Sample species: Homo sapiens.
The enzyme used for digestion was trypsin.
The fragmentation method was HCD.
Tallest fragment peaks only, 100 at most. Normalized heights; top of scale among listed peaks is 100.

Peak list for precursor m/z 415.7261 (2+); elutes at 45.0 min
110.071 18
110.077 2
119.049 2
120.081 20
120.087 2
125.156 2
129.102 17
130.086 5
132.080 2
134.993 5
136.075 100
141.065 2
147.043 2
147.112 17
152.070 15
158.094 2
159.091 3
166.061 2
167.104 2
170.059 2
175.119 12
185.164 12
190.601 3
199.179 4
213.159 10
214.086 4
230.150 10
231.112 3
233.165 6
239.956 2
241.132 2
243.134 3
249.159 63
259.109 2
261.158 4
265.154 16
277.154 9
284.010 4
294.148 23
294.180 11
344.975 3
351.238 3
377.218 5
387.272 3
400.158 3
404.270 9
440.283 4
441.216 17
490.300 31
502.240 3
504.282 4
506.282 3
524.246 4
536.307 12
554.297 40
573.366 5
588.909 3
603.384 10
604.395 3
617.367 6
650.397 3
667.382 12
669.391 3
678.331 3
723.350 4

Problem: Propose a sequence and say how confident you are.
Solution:
1) YLLFM[Oxidation]K (prob. 0.99)

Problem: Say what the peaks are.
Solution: imm(F) = 120.081; y1-H2O = 129.102; y1-NH3 = 130.086; imm(Y) = 136.075; y1 = 147.112; y2-CH4SO = 230.150; internal LF-CO = 233.165; a2 = 249.159; internal LF = 261.158; b2 = 277.154; y2 = 294.148; y3-CH4SO = 377.218; y3 = 441.216; y4-CH4SO = 490.300; y4 = 554.297; y5-CH4SO = 603.384; y5 = 667.382

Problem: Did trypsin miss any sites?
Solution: No site was missed.

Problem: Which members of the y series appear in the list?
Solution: y1, y2, y3, y4 and y5.